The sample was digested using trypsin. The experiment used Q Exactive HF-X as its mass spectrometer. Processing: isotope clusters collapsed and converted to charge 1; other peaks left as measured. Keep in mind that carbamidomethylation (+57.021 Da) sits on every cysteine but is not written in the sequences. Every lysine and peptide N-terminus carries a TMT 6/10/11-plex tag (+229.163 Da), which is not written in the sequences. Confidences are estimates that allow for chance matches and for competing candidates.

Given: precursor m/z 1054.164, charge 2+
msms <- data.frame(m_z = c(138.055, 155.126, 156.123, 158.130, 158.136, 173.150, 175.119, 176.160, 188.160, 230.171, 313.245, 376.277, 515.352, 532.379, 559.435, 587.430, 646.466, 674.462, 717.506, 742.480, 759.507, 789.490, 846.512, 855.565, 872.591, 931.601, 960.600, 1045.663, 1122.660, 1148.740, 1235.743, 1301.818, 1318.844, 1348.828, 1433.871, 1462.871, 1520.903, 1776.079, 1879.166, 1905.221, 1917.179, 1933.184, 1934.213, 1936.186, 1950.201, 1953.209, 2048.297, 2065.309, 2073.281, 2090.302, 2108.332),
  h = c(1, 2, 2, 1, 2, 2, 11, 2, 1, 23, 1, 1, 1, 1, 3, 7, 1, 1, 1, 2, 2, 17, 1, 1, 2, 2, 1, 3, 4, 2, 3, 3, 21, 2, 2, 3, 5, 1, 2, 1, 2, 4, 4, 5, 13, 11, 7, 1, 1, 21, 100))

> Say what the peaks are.
ion	m/z
y_1	175.12
y_2	532.38
y_4	759.51
y_5	872.59
y_7	1148.74
y_9	1318.84
y_10	1433.87
y_11	1520.90
b_1	587.43
b_2	674.46
b_3	789.49
b_4	846.51
b_6	1122.66
b_7	1235.74
b_8	1348.83
b_9	1462.87
y_2-NH3	515.35
y_4-NH3	742.48
y_5-NH3	855.57
y_9-NH3	1301.82
a_1	559.44
a_2	646.47
p-NH3++	1045.66
tag ion	230.17

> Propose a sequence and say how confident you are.
1. KSDGIYIINLKR, 99%

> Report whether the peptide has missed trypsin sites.
2, after K1 and K11.

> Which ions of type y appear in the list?
y1, y2, y4, y5, y7, y9, y10 and y11.

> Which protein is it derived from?
Small ribosomal subunit protein uS2B (RPSA2, A0A8I5KQE6), residues 42 to 53; the same sequence is also encoded elsewhere (other genes: 1).

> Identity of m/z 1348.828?
The ion observed at m/z 1348.828 is b_8. It represents the first 8 residues (KSDGIYII), charge 1+.